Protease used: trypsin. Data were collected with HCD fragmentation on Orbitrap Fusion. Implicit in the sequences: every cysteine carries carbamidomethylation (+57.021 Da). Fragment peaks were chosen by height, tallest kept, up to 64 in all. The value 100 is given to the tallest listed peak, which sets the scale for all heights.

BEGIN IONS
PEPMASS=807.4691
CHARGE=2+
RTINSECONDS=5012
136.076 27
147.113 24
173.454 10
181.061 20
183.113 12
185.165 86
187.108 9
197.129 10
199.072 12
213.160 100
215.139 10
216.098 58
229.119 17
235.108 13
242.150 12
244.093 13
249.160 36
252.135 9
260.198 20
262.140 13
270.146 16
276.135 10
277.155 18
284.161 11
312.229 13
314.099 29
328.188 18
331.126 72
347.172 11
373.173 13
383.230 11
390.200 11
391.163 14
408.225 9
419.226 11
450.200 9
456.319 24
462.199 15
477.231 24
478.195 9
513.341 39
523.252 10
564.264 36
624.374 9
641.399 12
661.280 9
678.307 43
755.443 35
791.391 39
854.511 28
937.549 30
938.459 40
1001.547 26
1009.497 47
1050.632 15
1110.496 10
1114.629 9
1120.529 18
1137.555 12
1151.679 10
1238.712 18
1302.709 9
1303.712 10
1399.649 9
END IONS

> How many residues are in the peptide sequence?
15 residues in total.

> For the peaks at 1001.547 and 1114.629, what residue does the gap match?
Subtraction gives 113.082, which matches the residue mass of leucine or isoleucine (L/I) (113.084).

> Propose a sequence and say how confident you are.
1) LVVSTIM[Oxidation]VNQGPVLK [0.99]

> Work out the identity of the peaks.
ion	m/z
y1	147.113
y2	260.198
y4	456.319
y5	513.341
y6	641.399
y7	755.443
y8	854.511
y9	1001.547
y10	1114.629
y12	1302.709
b2	213.160
b3	312.229
y6-NH3	624.374
y9-CH4SO	937.549
y10-CH4SO	1050.632
y11-CH4SO	1151.679
y12-CH4SO	1238.712
a2	185.165
y12 isotope	1303.712
Probable second peptide in the scan: SQDFQAFLNSSQDK, 2+, precursor 807.88. Ions: b2 216.098, y2 262.140, b3 331.126, y3 390.200, y4 477.231, b4 478.195, y5 564.264, y6 678.307, y7 791.391, y8 938.459, y9 1009.497, y10 1137.555, y12 1399.649